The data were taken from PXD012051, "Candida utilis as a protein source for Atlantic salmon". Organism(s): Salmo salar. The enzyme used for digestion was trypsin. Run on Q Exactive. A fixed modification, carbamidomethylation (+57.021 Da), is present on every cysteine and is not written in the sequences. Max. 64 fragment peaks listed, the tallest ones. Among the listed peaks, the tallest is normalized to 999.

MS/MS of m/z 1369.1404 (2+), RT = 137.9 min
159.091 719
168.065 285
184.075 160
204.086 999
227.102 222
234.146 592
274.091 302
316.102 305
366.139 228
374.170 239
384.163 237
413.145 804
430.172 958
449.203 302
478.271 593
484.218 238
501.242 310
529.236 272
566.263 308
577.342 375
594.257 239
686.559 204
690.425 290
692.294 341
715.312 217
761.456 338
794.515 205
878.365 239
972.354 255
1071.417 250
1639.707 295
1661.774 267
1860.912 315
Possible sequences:
* WGADVDAYVVDTNYDEYAIVMLSK	fairly high
Modifications: none; Error: +1.2 ppm; Cleavages seen: 10 of 23; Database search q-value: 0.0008
Annotated peaks: 430.172: b4, 159.091: imm(W), 478.271: y4, 234.146: y2, 577.342: y5, 761.456: y7, 449.203: int(VDAY), 690.425: y6, 529.236: b5, 1661.774: y14, 878.365: b8, 715.312: b7